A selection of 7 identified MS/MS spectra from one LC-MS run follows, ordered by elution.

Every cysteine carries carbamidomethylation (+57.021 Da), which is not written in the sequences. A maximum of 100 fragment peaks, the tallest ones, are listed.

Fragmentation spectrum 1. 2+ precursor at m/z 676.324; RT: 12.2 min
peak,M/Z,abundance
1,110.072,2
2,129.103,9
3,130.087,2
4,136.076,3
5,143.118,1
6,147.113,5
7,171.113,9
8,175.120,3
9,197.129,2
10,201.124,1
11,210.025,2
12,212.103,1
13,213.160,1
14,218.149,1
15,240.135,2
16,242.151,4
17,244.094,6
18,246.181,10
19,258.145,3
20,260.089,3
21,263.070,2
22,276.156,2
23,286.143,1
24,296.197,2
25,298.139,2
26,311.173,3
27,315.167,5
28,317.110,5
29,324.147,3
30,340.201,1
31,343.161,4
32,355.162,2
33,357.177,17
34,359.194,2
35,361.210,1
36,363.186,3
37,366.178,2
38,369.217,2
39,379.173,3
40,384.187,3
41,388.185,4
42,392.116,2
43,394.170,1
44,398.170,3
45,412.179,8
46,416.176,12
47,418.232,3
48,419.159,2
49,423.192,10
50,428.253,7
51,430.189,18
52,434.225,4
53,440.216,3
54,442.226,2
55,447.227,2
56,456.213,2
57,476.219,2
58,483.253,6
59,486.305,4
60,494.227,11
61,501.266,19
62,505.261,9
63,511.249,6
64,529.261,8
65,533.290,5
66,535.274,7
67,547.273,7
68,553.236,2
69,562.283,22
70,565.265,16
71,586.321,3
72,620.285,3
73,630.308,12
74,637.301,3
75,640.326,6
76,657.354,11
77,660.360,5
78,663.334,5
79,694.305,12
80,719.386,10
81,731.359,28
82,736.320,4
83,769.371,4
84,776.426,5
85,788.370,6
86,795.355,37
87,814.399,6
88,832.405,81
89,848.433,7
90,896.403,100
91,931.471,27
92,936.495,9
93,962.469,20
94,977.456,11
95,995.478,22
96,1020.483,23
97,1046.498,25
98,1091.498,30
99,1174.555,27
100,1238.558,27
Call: LAM[Oxidation]DELQTASEK - 90%
Chemical formula: C55H94N14O23S; Intensity explained: 13%; Order not shown by the fragments: A2-M3, D4-E5
Ions assigned: 147.113: y1, 276.156: y2, 363.186: y3, 434.225: y4, 535.274: y5, 663.334: y6, 776.426: y7, 1020.483: y9, 1238.558: y11, 129.103: y1-H2O, 130.087: y1-NH3, 258.145: y2-H2O, 1174.555: y11-CH4SO

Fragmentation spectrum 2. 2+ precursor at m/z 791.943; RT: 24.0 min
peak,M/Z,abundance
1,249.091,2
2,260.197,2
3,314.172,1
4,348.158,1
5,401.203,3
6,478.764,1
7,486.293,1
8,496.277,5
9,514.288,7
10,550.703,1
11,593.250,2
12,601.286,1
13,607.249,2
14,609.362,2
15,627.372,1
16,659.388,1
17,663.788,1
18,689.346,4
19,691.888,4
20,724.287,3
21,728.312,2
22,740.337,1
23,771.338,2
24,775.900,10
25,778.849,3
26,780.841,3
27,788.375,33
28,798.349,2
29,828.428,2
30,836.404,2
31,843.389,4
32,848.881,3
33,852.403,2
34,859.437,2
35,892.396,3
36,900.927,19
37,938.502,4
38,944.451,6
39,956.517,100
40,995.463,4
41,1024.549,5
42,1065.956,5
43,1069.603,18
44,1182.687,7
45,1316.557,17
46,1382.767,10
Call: TVAELIPAEQDRLK - 90%
Chemical formula: C69H119N19O23; Intensity explained: 53%; Order not shown by the fragments: T1-V2, A3-E4, P7-E9, Q10-R12, L13-K14
Ions assigned: 260.197: y2, 659.388: y5, 956.517: y8, 478.764: y8++, 1069.603: y9, 1182.687: y10, 1382.767: y12, 691.888: y12++, 401.203: b4, 514.288: b5, 627.372: b6, 938.502: y8-H2O, 496.277: b5-H2O, 609.362: b6-H2O, 486.293: a5, 314.172: internal-AEL

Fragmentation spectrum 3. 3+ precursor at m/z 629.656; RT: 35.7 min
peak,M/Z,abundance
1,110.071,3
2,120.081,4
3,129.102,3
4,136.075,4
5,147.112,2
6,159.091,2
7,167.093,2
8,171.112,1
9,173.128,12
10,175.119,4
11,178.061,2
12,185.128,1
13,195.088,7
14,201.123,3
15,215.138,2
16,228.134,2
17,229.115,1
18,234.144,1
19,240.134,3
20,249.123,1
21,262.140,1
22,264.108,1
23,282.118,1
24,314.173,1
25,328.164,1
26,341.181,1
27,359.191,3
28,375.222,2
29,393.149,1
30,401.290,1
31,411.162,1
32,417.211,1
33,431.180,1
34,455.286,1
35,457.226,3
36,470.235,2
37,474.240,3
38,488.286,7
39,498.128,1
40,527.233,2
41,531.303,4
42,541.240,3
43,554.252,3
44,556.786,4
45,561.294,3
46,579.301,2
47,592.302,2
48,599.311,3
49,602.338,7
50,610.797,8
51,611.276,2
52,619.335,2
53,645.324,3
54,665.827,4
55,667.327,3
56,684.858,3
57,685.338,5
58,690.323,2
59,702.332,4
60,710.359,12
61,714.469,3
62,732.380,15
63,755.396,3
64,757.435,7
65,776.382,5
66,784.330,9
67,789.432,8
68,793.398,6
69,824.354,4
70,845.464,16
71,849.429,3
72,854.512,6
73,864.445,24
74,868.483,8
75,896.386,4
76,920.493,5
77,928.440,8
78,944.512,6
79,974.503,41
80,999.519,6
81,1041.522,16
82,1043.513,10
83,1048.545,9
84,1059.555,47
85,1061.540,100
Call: GSLTPTFAAIAM[Oxidation]HVNNAR - 90%
Chemical formula: C81H131N25O25S; Intensity explained: 15%; Order not shown by the fragments: G1-T4, P5-F7, A11-V14, N15-A17
Ions assigned: 175.119: y1, 474.240: y4, 928.440: y8, 1041.522: y9, 556.786: y10++, 592.302: y11++, 359.191: b4, 793.398: y7-CH4SO, 864.445: y8-CH4SO, 240.134: b3-H2O, 341.181: b4-H2O, 110.071: immonium H, 120.081: immonium F

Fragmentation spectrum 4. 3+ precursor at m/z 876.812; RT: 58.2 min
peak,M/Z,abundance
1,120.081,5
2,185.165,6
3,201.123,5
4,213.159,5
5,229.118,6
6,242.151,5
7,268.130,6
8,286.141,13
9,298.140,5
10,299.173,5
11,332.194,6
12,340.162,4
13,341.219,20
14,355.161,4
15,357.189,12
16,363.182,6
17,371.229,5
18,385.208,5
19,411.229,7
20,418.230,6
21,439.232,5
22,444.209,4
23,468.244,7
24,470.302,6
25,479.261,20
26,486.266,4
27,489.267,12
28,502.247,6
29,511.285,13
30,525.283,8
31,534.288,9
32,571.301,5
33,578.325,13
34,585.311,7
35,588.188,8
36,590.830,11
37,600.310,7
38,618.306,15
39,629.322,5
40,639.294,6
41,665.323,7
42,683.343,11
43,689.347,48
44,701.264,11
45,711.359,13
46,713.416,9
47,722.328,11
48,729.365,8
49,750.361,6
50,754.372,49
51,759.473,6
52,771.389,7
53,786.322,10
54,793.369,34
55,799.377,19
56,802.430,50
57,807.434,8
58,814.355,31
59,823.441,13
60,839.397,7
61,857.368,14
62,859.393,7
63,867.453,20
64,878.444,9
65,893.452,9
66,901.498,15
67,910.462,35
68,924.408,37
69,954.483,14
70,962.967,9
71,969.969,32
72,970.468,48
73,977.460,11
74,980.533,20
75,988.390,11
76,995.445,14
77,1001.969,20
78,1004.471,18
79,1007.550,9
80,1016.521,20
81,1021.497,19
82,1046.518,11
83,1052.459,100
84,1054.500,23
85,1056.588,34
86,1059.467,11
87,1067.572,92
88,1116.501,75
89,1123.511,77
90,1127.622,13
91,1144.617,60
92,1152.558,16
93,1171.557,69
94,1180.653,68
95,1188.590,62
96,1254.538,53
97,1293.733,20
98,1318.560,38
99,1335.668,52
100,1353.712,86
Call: LSLGVDKPEQILFATDVLAEAEAAK - 99%
Chemical formula: C118H194N28O39; Intensity explained: 27%; Order not shown by the fragments: L1-S2, L3-G4, D6-K7, P8-Q10, A14-T15, E22-K25
Ions assigned: 418.230: y4, 489.267: y5, 618.306: y6, 689.347: y7, 802.430: y8, 901.498: y9, 1016.521: y10, 1188.590: y12, 1335.668: y13, 201.123: b2, 371.229: b4, 470.302: b5, 713.416: b7, 1067.572: b10, 534.288: b10++, 1180.653: b11, 590.830: b11++, 1293.733: b12, 525.283: b10-H2O++, 332.194: internal-LFA, 355.161: internal-PEQ, 385.208: internal-LGVD, 468.244: internal-PEQI, 120.081: immonium F

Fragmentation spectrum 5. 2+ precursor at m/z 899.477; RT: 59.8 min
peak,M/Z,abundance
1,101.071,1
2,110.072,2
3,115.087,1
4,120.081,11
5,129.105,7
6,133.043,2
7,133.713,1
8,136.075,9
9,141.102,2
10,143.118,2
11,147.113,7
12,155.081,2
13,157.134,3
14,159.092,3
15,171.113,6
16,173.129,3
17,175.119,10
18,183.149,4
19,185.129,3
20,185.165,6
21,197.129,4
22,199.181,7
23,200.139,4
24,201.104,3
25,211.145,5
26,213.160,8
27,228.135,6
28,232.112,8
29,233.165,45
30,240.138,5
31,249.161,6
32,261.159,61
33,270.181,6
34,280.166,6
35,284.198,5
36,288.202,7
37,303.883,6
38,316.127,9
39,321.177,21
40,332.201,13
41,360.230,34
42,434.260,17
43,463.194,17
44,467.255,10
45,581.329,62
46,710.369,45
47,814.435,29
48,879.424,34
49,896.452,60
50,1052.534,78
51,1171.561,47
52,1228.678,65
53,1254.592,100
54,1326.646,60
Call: FIVLASDGVWEFISSK - 99%
Chemical formula: C86H128N18O24; Intensity explained: 65%; Order not shown by the fragments: F1-I2, L4-A5, S6-D7, G8-V9
Ions assigned: 147.113: y1, 321.177: y3, 434.260: y4, 581.329: y5, 710.369: y6, 896.452: y7, 1052.534: y9, 1254.592: y11, 261.159: b2, 360.230: b3, 879.424: y7-NH3, 233.165: a2, 157.134: internal-LA-CO, 185.129: internal-LA, 185.165: internal-IV-CO, 213.160: internal-IV, 284.198: internal-VLA, 316.127: internal-WE, 463.194: internal-WEF, 120.081: immonium F, 159.092: immonium W

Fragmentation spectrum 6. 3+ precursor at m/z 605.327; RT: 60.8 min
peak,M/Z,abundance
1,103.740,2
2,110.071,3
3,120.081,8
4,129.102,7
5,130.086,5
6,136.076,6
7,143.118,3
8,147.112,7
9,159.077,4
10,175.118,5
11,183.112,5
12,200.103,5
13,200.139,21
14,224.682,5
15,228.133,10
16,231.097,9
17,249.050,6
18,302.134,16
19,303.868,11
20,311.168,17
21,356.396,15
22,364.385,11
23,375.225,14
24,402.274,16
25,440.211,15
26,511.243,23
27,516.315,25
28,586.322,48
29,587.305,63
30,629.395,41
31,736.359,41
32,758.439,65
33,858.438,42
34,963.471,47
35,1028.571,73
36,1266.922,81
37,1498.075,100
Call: NLTEAVSAAAQELNAALK - 90%
Chemical formula: C77H132N22O28; Intensity explained: 39%; Order not shown by the fragments: N1-L2, T3-A8, A9-Q11, A15-L17
Ions assigned: 147.112: y1, 402.274: y4, 516.315: y5, 629.395: y6, 758.439: y7, 1028.571: y10, 228.133: b2, 129.102: y1-H2O, 130.086: y1-NH3, 311.168: b3-H2O, 440.211: b4-H2O, 511.243: b5-H2O, 200.139: a2, 302.134: internal-TEA

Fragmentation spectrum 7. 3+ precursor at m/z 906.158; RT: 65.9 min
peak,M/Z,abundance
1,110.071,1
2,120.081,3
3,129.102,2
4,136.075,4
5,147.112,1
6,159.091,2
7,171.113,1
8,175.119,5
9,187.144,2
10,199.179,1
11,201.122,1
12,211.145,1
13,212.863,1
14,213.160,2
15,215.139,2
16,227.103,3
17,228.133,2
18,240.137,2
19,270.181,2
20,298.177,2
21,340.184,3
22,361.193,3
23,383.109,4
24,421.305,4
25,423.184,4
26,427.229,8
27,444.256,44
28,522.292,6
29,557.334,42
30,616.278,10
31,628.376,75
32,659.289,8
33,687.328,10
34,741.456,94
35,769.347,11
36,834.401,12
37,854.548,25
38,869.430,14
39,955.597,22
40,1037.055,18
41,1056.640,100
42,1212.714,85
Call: WSIDNPEISYSVLGVTTILALPATR - 90%
Chemical formula: C124H198N30O38; Intensity explained: 83%; Order not shown by the fragments: W1-N5, P6-L13, G14-V15, P22-T24
Ions assigned: 175.119: y1, 444.256: y4, 557.334: y5, 628.376: y6, 741.456: y7, 854.548: y8, 955.597: y9, 1056.640: y10, 1212.714: y12, 616.278: b5, 427.229: y4-NH3, 171.113: internal-LG, 187.144: internal-TI-CO, 201.122: internal-SI, 211.145: internal-LP, 213.160: internal-VL, 215.139: internal-TI, 227.103: internal-PE, 270.181: internal-VLG, 340.184: internal-PEI, 136.075: immonium Y, 159.091: immonium W

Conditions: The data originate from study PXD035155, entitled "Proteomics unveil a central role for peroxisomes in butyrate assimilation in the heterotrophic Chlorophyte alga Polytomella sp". The material is from Polytomella sp. SAG 198.80. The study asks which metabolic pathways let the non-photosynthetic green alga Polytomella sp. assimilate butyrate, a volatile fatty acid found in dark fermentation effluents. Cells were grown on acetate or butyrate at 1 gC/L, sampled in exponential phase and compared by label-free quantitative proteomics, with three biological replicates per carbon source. The sample: strain: SAG 198.80; material: cells; medium: HBP medium with butyrate (1 gC/L); time: exponential growth phase. Peptides were generated by digestion with trypsin. The measurements were made on Q Exactive HF.